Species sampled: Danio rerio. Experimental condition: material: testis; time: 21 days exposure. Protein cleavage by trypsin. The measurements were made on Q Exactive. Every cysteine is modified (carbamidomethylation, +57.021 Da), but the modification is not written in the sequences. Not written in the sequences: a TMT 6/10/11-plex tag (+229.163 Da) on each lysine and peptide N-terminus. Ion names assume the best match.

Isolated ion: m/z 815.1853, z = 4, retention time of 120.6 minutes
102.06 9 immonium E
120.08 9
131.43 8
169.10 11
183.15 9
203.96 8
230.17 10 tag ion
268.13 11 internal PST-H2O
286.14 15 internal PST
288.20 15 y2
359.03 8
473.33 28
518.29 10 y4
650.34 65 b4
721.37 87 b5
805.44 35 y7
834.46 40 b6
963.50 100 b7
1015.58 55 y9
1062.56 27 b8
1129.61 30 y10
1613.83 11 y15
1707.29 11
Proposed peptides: {"AYADALEVIPSTLAENAGLNPISTVTELR": 0.90}
PTMs: only the fixed ones; Elemental formula: C141[13C]4H238N35[15N]O48; Mass error: -8.4 ppm; Explained intensity: 85%; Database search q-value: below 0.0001